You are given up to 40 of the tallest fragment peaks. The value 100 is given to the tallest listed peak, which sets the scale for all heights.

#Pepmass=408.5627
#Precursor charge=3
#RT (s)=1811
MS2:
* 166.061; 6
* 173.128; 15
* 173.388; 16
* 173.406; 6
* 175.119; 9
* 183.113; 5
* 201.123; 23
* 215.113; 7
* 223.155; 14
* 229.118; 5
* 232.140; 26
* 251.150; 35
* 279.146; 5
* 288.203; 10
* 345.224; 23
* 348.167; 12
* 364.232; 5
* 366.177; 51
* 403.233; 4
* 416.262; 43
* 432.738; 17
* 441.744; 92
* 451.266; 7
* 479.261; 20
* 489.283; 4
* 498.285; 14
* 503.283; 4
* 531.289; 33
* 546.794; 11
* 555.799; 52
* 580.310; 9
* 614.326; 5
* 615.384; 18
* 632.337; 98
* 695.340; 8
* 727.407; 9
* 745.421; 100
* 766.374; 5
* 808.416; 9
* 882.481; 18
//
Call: IDIHLTDAIGR (confidence 0.99)
Mods: none
Molecular formula: C53H90N16O17
Monoisotopic mass: 1222.6670 Da
Precursor error: -0.6 ppm
Matched intensity: 85%
Backbone bonds with an ion: 10 of 10
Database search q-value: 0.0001
Protein match: Threonine--tRNA ligase (thrZ, A0A0D8FXE8)
Position in protein: 467-477
Observed mass: 1222.666 Da
Matched peaks:
mz,ion
175.12,y1+
232.14,y2+
345.22,y3+
416.26,y4+
531.29,y5+
632.34,y6+
745.42,y7+
882.48,y8+
441.74,y8++
498.29,y9++
555.80,y10++
229.12,b2+
479.26,b4+
808.42,b7+
215.11,y2-NH3+
614.33,y6-H2O+
727.41,y7-H2O+
432.74,y8-H2O++
489.28,y9-H2O++
546.79,y10-H2O++
201.12,a2+
451.27,a4+
223.16,internal IH-CO
251.15,internal IH
364.23,internal IHL
366.18,internal DIH

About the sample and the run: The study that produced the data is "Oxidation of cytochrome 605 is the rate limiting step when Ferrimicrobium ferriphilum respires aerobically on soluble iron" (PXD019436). Source organism: Ferrimicrobium acidiphilum DSM 19497. The sample: run type: fraction series; strain: DSM 19497; material: cells; fraction: basic reverse phase fraction 09. Proteins were cut into peptides with trypsin. Instrument: Orbitrap Fusion, HCD.